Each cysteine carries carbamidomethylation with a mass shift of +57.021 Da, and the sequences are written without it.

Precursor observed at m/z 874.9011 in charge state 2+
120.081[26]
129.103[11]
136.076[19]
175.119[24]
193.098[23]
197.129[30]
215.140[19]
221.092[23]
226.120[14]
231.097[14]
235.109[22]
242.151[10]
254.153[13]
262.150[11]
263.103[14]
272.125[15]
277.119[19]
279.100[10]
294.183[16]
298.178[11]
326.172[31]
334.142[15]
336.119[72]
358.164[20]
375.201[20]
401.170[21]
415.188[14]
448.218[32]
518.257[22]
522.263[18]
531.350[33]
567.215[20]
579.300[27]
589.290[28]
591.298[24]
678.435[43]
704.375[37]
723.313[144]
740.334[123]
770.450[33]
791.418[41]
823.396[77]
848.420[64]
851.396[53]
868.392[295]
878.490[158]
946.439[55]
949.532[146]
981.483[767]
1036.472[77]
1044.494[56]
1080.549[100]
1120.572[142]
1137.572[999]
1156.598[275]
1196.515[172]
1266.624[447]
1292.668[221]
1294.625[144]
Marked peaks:
175.12	y1 +R
375.20	y3 +AE
522.26	y4 +F
740.33	y5 +W[+31.9898]
868.39	y6 +Q
981.48	y7 +I
1080.55	y8 +V
1137.57	y9 +G
1266.62	y10 +E
221.09	b2 +GY
336.12	b3 +D
723.31	y5-NH3
193.10	a2
235.11	int. DF-CO
242.15	int. IQ
263.10	int. DF
277.12	int. FE
279.10	int. YD
334.14	int. FEG
120.08	imm. F
136.08	imm. Y
Call: GYDFEGVIQW[+31.9898]FAER 0.90
Modified residues: dioxidation on W10
Chemical formula: C81H109N19O25
Calculated mass: 1747.7842 Da
Matched intensity: 59%
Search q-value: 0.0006
Precursor neutral mass: 1747.788 Da
Order taken from the database: G1-Y2, A12-E13

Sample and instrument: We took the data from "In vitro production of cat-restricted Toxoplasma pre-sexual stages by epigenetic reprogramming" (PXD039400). The study's record names Homo sapiens and Toxoplasma gondii RH. Experimental condition: strain: RH AP2XII-1 mAID / AP2XI-2 mAID; material: infected human foreskin fibroblast cells; genotype: AP2XII-1 and AP2XI-2 conditional double knockdown (auxin-inducible degron); treatment: indole-3-acetic acid (AP2 depletion); time: 48 h; medium: DMEM with 10% fetal bovine serum. Enzymatic digestion was performed using trypsin. Instrument = Q Exactive HF.